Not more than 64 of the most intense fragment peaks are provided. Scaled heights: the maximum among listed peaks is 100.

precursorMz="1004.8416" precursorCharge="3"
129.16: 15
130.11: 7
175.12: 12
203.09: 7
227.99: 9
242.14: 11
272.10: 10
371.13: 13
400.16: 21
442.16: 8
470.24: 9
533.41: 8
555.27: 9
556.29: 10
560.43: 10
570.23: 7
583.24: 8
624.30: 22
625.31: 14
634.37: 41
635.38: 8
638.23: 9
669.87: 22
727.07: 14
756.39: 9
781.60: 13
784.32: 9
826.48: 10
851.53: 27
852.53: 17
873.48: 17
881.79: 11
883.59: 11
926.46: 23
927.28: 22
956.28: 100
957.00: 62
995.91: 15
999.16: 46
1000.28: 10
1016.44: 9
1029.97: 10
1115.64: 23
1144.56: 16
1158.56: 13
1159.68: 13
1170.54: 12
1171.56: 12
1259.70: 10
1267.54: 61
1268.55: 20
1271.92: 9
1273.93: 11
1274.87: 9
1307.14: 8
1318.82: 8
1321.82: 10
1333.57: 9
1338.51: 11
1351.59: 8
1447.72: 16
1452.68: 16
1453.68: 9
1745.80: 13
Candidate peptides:
1. GAIEVLIREYSSELNAPSQESDSHPRK - 99%
Calculated mass: 3011.4948 Da | Explained intensity: 47% | Backbone bonds with an ion: 15 of 26 | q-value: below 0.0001 | Source protein: RNA-binding protein 25 (Rbm25, B2RY56) | Order not fixed by the main ion series: G1-I3, I7-E9, S11-E13, S18-Q19, S21-D22, S23-H24, P25-K27
Explained peaks: 129.16 [b2 or y1-H2O] | 242.14 [b3] | 371.13 [b4] | 400.16 [y3] | 442.16 [a5] | 470.24 [b5] | 555.27 [a6] | 583.24 [b6] | 624.30 [y5] | 634.37 [y11(2+)] | 669.87 [y12(2+)] | 727.07 [y13(2+)] | 826.48 [y7] | 873.48 [b16(2+)] | 999.16 [p-H2O(3+)] | 1016.44 [y18(2+)] | 1029.97 [b19(2+)] | 1144.56 [b10] | 1170.54 [y10] | 1267.54 [y11] | 1268.55 [y11+i] | 1271.92 [y22(2+)] | 1307.14 [b24(2+)] | 1321.82 [y23(2+)] | 1338.51 [y12] | 1447.72 [b13] | 1452.68 [y13] | 1453.68 [y13+i] | 1745.80 [b16]

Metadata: Digestion protease: trypsin. Mass spectrometer: Orbitrap Fusion. Fragmentation method: HCD. Low-resolution MS/MS; allow 0.5 m/z on fragment masses.